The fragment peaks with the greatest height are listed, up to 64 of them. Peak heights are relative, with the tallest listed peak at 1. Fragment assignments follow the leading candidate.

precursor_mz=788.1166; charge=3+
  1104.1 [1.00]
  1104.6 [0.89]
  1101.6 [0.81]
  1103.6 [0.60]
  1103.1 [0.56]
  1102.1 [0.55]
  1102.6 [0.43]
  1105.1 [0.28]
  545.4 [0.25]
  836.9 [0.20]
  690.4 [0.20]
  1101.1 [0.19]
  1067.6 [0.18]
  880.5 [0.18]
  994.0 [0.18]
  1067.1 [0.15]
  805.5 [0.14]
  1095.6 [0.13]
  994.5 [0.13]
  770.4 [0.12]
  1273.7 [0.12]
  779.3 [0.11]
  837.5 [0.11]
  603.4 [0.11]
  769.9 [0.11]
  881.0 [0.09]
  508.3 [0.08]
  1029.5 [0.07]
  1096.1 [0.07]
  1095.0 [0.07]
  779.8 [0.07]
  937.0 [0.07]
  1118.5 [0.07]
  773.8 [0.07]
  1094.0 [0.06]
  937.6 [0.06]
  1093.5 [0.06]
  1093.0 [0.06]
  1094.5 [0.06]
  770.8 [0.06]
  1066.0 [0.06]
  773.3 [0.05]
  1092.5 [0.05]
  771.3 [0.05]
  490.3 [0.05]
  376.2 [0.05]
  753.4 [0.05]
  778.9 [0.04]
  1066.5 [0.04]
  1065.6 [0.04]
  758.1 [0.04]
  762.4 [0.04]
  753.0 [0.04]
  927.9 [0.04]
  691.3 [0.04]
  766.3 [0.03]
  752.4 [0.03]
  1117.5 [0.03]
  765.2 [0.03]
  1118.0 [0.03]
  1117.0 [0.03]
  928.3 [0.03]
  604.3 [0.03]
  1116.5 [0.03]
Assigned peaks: y2 (508.3); y5 (805.5); y7(2+) (545.4); y12(2+) (836.9); y13(2+) (880.5); y14(2+) (937.0); y15(2+) (994.0); b1 (376.2); b3 (603.4); b4 (690.4); b9 (1273.7); b5-NH3 or b11-H2O(2+) (770.4); b11(2+) or y11-H2O(2+) (779.3); b3 isotope (604.3); b4 isotope (691.3)
Putative IDs:
1. [+304.2071]-ANLSPTQQEQRPTVGK[+304.2071] (90%)
Monoisotopic mass: 2361.3262 Da; Precursor mass error: +0.8 ppm; Explained intensity: 19%; From protein: Inner membrane protein YqiK (KY5_3914, A0A291QBC8); Residues: 355-370; Precursor neutral mass: 2361.328 Da; Residues whose order the peaks leave open: P5-E9, Q10-R11, P12-V14, G15-K16

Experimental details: Species of origin: Streptomyces formicae. Conditions of this sample: material: whole-cell biomass; medium: SFM agar; time: 5 days growth. Proteins were cut into peptides with trypsin. Instrument and fragmentation method: Orbitrap Eclipse, CID. Fragment masses are of low resolution, good to about 0.5 m/z.